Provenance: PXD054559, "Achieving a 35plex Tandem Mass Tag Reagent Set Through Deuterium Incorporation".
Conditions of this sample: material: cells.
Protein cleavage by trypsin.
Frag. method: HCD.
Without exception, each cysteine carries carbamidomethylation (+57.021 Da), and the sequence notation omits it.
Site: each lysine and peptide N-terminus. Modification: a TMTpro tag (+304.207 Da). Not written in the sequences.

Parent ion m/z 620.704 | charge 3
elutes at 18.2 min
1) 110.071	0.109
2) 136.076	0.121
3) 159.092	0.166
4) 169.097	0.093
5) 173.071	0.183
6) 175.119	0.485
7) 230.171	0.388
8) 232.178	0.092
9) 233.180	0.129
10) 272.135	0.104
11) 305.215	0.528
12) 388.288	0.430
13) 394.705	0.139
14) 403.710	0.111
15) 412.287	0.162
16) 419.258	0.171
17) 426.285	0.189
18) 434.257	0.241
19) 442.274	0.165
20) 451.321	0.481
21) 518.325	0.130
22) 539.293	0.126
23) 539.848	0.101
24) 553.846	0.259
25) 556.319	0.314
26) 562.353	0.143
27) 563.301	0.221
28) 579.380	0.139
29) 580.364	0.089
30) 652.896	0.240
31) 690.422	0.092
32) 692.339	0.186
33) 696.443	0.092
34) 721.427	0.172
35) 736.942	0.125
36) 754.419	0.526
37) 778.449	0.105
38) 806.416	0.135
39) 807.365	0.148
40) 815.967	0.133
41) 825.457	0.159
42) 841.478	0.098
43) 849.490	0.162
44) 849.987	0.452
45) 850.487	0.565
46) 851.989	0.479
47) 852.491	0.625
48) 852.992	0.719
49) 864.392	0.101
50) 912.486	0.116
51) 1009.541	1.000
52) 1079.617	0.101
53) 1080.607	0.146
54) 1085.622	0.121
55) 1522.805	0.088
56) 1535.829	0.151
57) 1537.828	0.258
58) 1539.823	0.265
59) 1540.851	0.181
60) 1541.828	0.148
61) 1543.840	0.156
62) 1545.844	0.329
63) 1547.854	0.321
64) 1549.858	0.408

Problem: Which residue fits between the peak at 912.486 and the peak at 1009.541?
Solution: Delta = 97.055; match: proline (P) (residue mass 97.053).

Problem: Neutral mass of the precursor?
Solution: 1859.090 Da = 3 × (m/z − 1.00728).

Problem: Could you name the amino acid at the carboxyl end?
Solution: Arginine (R).

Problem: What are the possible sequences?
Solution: NKPSAPTPAVNR
Confidence: high, 99%

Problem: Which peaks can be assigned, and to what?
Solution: y1 at 175.119, y2-NH3 at 272.135, cleaved tag at 305.215, b1 at 419.258, b2^2+ at 426.285, b4^2+ at 518.325, y5-NH3 at 539.293, b5^2+ at 553.846, y5 at 556.319, b7^2+ at 652.896, y11^2+ at 721.427, b9^2+ at 736.942, y7 at 754.419, y8 at 825.457, y9 at 912.486, y10 at 1009.541